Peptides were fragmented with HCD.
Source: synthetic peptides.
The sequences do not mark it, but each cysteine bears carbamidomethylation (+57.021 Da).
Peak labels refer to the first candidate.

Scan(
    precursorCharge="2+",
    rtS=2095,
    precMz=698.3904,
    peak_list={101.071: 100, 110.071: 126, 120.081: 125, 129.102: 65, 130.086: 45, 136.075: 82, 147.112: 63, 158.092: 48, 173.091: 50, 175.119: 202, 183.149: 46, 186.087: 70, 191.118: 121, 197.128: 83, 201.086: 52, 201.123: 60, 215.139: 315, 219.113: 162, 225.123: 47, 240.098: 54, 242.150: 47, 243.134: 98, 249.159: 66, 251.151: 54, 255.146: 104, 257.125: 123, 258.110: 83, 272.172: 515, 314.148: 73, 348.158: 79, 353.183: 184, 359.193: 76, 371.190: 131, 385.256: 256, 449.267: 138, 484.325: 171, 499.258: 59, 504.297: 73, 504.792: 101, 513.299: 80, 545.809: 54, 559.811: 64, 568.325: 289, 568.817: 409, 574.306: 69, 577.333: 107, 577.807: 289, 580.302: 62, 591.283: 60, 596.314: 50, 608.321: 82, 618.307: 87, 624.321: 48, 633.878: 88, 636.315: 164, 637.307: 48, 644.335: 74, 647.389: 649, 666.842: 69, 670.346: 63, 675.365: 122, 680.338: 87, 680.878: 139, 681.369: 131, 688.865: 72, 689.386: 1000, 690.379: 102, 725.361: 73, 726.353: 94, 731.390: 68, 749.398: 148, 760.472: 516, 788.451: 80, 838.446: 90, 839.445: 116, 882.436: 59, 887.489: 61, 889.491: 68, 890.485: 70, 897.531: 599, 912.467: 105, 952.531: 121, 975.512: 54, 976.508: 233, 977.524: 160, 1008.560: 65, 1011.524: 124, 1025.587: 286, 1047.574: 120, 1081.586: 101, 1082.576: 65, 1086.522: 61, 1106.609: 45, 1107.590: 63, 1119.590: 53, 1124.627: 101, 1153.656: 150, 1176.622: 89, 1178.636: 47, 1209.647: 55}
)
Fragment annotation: 175.119 [y_1] | 272.172 [y_2] | 385.256 [y_3] | 484.325 [y_4] | 647.389 [y_5] | 760.472 [y_6] | 897.531 [y_7] | 449.267 [y_7++] | 1025.587 [y_8] | 513.299 [y_8++] | 1153.656 [y_9] | 577.333 [y_9++] | 633.878 [y_10++] | 243.134 [b_2] | 371.190 [b_3] | 499.258 [b_4] | 636.315 [b_5] | 749.398 [b_6] | 912.467 [b_7] | 1011.524 [b_8] | 1124.627 [b_9] | 158.092 [y_1-NH3] | 255.146 [y_2-NH3] | 1008.560 [y_8-NH3] | 504.792 [y_8-NH3++] | 568.817 [y_9-NH3++] | 225.123 [b_2-H2O] | 353.183 [b_3-H2O] | 618.307 [b_5-H2O] | 731.390 [b_6-H2O] | 1106.609 [b_9-H2O] | 1107.590 [b_9-NH3] | 215.139 [a_2] | 608.321 [a_5] | 689.386 [precursor-H2O++] | 242.150 [internal IQ] | 251.151 [internal HL] | 257.125 [internal QQ] | 101.071 [imm(Q)] | 110.071 [imm(H)] | 136.075 [imm(Y)]
Plausible peptides:
1. EIQQHLYVIPR [99%]
Formula: C64H102N18O17 | Monoisotopic mass: 1394.7670 Da | Intensity explained: 60% | Bond coverage: 10 of 10 | Measured neutral mass: 1394.766 Da | Order not fixed by the main ion series: none